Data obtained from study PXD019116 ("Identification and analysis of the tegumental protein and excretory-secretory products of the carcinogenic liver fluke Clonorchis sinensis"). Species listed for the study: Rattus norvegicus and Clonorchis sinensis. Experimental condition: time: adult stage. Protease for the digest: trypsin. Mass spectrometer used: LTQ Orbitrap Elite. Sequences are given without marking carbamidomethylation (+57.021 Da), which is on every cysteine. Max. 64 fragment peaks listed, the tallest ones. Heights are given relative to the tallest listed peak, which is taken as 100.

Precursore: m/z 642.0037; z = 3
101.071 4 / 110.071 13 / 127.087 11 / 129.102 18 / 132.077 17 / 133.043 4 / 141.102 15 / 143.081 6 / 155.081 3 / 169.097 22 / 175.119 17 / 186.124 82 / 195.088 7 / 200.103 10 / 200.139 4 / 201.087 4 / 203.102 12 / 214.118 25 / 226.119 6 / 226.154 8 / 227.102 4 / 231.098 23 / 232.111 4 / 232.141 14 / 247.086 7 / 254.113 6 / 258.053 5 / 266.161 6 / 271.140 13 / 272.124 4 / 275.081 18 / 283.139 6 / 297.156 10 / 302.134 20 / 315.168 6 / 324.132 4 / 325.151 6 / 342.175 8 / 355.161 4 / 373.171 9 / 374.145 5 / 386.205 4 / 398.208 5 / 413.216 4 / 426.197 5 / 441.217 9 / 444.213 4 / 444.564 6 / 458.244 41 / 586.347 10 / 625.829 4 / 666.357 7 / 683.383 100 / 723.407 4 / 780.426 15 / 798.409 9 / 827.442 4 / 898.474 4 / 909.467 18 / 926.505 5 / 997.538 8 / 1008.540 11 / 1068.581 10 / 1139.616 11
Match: NVTEAAAQAAAKDPKPEGR
Probability correct: 99%
Alternative assignments: n/a
PTMs: none | Formula: C80H134N26O29 | Explained intensity: 59% | Precursor neutral mass: 1922.989 Da
Ions assigned: 683.38 y6, 186.12 a2, 214.12 b2, 231.10 int TE, 302.13 int TEA, 175.12 y1, 232.14 y2, 271.14 int AAQ, 203.10 int TE-CO, 1139.62 y11, 297.16 b3-H2O, 200.10 int AQ, 1068.58 y10, 373.17 int TEAA, 798.41 y7, 342.18 int AAAQ, 997.54 y9, 226.15 int PK, 666.36 y6-NH3, 143.08 int AA, 315.17 b3, 254.11 int EAA-H2O, 926.51 y8, 426.20 b4-H2O, 227.10 int PE, 101.07 immonium Q, 272.12 int EAA, 444.21 b4, 201.09 int EA, 625.83 y12-NH3^2+, 386.21 int AAKD, 200.14 int AK